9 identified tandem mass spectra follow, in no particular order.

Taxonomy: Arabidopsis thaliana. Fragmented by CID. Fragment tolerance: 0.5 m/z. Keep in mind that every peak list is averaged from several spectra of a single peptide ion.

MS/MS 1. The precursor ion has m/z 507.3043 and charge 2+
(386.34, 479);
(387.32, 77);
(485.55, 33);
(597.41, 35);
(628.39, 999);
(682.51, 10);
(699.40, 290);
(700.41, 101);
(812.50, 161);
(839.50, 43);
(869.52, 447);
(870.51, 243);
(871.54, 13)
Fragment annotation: 628.39 -> y(5) | 699.40 -> y(6) | 812.50 -> y(7) | 386.34 -> b(3) | 839.50 -> b(7) | 387.32 -> b(3) 13C | 700.41 -> y(6) 13C
Peptide matches: {"(itraq4)-GLAPLWGR": "99%"}

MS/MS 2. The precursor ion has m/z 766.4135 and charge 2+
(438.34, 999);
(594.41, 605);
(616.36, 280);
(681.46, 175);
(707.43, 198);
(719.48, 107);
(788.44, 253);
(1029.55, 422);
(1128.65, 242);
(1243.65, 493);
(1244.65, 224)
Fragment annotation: 788.44 -> y(7) | 1029.55 -> y(9) | 616.36 -> b(5) | 1243.65 -> b(11) | 1128.65 -> y(10) or b(10) | 1244.65 -> b(11) 13C
Peptide matches: {"(itraq4)-DGSVLQLTAVDNR": "90%"}

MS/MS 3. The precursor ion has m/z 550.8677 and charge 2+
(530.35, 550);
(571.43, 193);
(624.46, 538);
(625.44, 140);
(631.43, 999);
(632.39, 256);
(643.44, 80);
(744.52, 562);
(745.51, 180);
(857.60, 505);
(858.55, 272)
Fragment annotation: 530.35 -> y(4) | 631.43 -> y(5) | 744.52 -> y(6) | 857.60 -> y(7) | 571.43 -> b(4) | 624.46 -> b(5)-H2O | 625.44 -> b(5)-H2O 13C | 632.39 -> y(5) 13C | 745.51 -> y(6) 13C | 858.55 -> y(7) 13C
Peptide matches: {"(itraq4)-VIITAPAK(itraq4)": "99%"}

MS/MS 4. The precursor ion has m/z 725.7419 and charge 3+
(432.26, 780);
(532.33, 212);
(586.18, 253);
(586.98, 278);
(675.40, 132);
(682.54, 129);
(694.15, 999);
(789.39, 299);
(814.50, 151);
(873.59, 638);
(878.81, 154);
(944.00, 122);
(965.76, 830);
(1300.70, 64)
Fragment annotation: 532.33 -> y(3) | 694.15 -> y(10)^2 | 965.76 -> y(15)^2 | 432.26 -> b(3) | 789.39 -> b(6) | 586.18 -> b(9)^2 | 1300.70 -> b(10) | 878.81 -> b(14)^2
Peptide matches: {"(itraq4)-TADIEDRLIELETLQK(itraq4)": "90%"}

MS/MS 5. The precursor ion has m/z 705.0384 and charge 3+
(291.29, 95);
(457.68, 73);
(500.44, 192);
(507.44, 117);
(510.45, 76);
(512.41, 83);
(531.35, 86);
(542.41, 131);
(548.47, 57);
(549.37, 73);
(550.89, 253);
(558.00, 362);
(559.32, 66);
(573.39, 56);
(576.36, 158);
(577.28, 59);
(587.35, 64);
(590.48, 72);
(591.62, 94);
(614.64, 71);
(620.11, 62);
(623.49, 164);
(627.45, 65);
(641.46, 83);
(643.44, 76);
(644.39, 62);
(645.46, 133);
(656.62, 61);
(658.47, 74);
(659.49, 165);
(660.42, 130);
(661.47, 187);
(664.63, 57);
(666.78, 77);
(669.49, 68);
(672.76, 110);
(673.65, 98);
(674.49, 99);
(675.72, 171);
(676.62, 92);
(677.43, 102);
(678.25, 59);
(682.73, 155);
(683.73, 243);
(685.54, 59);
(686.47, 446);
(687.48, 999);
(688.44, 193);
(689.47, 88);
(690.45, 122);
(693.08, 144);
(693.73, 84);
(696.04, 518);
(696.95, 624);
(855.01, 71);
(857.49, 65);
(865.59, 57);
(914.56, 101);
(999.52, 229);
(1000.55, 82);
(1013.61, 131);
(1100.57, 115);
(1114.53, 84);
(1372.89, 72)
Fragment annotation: 559.32 -> y(5) | 674.49 -> y(6) | 999.52 -> y(9) | 500.44 -> y(9)^2 | 1100.57 -> y(10) | 550.89 -> y(10)^2 | 685.54 -> y(13)^2 | 542.41 -> b(4) | 857.49 -> b(7) | 914.56 -> b(8) | 1013.61 -> b(9) | 507.44 -> b(9)^2 | 1114.53 -> b(10) | 558.00 -> b(10)^2 | 855.01 -> b(16)-H2O^2 | 1000.55 -> y(9) 13C
Peptide matches: {"(itraq4)-AIVNSDLGVTPNNDGDVIR": "90%"}

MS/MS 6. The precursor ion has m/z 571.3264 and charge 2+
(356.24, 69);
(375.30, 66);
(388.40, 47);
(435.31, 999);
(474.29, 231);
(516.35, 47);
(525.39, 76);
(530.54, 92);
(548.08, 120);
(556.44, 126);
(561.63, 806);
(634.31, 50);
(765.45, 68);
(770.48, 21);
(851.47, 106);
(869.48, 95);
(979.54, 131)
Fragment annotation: 435.31 -> y(3) | 851.47 -> b(7) | 356.24 -> b(2)-H2O | 516.35 -> a(4)
Peptide matches: {"(itraq4)-TQVAYGSK(itraq4)": "90%"}

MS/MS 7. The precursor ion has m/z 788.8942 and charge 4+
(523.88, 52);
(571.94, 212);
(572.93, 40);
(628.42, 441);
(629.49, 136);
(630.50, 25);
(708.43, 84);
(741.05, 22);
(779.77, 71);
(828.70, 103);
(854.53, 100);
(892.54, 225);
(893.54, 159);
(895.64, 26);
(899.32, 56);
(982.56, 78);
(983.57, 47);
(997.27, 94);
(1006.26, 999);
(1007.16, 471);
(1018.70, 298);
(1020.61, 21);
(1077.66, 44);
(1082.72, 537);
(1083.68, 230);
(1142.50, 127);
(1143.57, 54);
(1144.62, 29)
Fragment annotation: 708.43 -> y(6) | 892.54 -> y(8) | 523.88 -> y(10)^2 | 828.70 -> y(16)^2 | 1006.26 -> y(19)^2 | 899.32 -> y(25)^3 | 628.42 -> b(5) | 854.53 -> b(7) | 982.56 -> b(8) | 1142.50 -> b(9) | 571.94 -> b(9)^2 | 1018.70 -> b(17)^2 | 1082.72 -> b(19)^2 | 997.27 -> y(19)-H2O^2 | 629.49 -> b(5) 13C | 893.54 -> y(8) 13C | 983.57 -> b(8) 13C | 1143.57 -> b(9) 13C
Peptide matches: {"(itraq4)-VDVVAPEQC(cam)PEEGRLPDAGPPSPADHLR": "90%"}

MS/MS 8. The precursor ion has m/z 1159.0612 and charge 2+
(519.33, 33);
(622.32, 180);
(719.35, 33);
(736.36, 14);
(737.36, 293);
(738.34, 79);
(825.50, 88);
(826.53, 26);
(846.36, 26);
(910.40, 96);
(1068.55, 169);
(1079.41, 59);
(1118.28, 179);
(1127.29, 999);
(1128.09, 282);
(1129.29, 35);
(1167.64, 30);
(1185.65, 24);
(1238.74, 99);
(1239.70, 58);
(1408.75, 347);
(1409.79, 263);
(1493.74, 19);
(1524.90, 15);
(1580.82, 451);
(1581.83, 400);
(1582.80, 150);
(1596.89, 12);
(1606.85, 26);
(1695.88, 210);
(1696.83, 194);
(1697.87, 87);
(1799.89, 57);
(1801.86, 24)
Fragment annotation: 825.50 -> y(7) | 1068.55 -> y(9) | 1167.64 -> y(10) | 1238.74 -> y(11) | 1408.75 -> y(13) | 1580.82 -> y(15) | 1695.88 -> y(16) | 622.32 -> b(5) | 737.36 -> b(6) | 1079.41 -> b(10) | 1799.89 -> b(17) | 719.35 -> b(6)-H2O | 738.34 -> b(6) 13C | 826.53 -> y(7) 13C | 1239.70 -> y(11) 13C | 1409.79 -> y(13) 13C | 1581.83 -> y(15) 13C | 1696.83 -> y(16) 13C
Peptide matches: {"(itraq4)-AGSM(ox)DN(deam)GDGIAVGWLGHPVFR": "90%"}

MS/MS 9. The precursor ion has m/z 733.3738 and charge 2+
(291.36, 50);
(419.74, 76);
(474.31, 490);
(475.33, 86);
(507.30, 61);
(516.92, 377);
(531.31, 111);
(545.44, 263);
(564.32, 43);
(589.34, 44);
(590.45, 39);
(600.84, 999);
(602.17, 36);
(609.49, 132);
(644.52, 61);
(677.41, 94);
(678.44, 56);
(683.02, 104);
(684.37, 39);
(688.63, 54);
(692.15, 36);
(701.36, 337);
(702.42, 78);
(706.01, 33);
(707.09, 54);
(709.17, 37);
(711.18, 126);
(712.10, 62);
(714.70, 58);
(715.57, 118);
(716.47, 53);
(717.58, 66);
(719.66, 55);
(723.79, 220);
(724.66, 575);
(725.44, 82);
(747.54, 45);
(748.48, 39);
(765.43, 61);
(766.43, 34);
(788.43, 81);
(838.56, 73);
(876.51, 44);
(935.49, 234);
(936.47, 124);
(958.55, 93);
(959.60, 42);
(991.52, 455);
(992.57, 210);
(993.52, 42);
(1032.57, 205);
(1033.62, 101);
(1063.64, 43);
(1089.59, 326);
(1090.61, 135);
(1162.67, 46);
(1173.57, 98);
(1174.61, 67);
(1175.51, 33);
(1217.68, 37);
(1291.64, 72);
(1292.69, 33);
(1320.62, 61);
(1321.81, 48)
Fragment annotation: 474.31 -> y(4) | 589.34 -> y(5) | 507.30 -> b(3) | 564.32 -> b(4) | 677.41 -> b(5) | 1089.59 -> b(9) | 1291.64 -> b(11) | 701.36 -> y(6)-NH3 | 1173.57 -> b(10)-NH3 | 1162.67 -> a(10) | 724.66 -> precursor-H2O^2 | 475.33 -> y(4) 13C | 702.42 -> y(6)-NH3 13C | 1090.61 -> b(9) 13C | 1292.69 -> b(11) 13C
Peptide matches: {"(itraq4)-FSQGLAQ(deam)DPTTR": "98%"}